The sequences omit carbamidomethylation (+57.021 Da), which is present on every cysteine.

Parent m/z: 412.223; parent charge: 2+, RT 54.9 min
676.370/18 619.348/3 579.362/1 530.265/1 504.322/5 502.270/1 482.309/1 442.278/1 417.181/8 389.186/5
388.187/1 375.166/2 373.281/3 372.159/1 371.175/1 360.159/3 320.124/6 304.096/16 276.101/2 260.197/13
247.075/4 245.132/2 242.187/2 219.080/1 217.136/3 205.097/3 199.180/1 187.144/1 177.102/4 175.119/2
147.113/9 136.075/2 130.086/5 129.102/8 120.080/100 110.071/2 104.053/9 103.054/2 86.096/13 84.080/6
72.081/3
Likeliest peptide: FGDMILK (99%)
Cleavages seen: 6 of 6 | Protein match: Pre-mRNA processing splicing factor PRP8 (PRP8, A0A125YYU2) | Position in protein: 2104-2110 | Organism: Toxoplasma gondii
What each peak is: 147.113 y1, 260.197 y2, 373.281 y3, 504.322 y4, 619.348 y5, 676.370 y6, 205.097 b2, 320.124 b3, 129.102 y1-18, 130.086 y1-17, 242.187 y2-18, 177.102 a2, 217.136 internal-MI-28, 219.080 internal-DM-28, 245.132 internal-MI, 247.075 internal-DM, 304.096 internal-GDM, 360.159 internal-DMI, 417.181 internal-GDMI, 84.080 imm(K-17), 86.096 imm(L/I), 104.053 imm(M), 120.080 imm(F)

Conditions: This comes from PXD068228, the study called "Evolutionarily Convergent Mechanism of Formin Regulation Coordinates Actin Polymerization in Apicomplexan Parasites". Sample species: Toxoplasma gondii ME49. Digest: trypsin. The peptides were measured on Orbitrap Eclipse.